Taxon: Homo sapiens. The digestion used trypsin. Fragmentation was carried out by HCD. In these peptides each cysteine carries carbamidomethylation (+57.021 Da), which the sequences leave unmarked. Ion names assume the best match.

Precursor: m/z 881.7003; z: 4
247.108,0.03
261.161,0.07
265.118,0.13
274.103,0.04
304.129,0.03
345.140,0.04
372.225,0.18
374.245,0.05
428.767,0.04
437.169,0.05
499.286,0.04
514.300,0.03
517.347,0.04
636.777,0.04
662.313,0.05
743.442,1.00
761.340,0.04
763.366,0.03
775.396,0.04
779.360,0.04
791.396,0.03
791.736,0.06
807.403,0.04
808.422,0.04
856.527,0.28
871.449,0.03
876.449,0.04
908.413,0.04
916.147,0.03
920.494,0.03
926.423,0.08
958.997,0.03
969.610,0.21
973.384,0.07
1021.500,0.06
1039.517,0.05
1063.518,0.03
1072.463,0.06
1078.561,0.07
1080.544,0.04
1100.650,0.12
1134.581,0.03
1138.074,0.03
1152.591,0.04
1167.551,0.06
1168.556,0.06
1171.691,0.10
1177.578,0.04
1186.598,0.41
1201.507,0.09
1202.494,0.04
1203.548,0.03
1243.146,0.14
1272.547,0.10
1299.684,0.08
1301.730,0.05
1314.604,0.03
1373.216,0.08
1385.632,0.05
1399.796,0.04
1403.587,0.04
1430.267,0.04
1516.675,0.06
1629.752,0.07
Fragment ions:
m/z 517.347: y4
m/z 743.442: y6 +PE
m/z 372.225: y6^2
m/z 856.527: y7 +L
m/z 428.767: y7^2
m/z 969.610: y8 +L
m/z 1100.650: y9 +M
m/z 1171.691: y10 +A
m/z 1399.796: y12 +VE
m/z 1080.544: y18^2
m/z 1138.074: y19^2 +D
m/z 1186.598: y20^2 +P
m/z 791.396: y20^3
m/z 1243.146: y21^2 +L
m/z 1299.684: y22^2 +I
m/z 1373.216: y23^2 +F
m/z 265.118: b2 +YT
m/z 437.169: b4 +GN[+0.9840]
m/z 779.360: b8
m/z 926.423: b9 +F
m/z 1039.517: b10 +I
m/z 1152.591: b11 +L
m/z 1177.578: y20-H2O^2
m/z 247.108: b2-H2O
m/z 304.129: b3-H2O
m/z 761.340: b8-H2O
m/z 908.413: b9-H2O
m/z 1021.500: b10-H2O
m/z 1134.581: b11-H2O
m/z 261.161: internal LF
m/z 274.103: internal TGN[+0.9840]
m/z 345.140: internal TGN[+0.9840]A
m/z 374.245: internal LFI
m/z 791.736: y20^3 isotope
Proposed sequence: YTGN[+0.9840]ASALFILPDQDKMEEVEAMLLPETLKR, confident
PTMs: deamidation on N4 | Calculated mass: 3522.7626 Da | Bond coverage: 15 of 30 | Species: Homo sapiens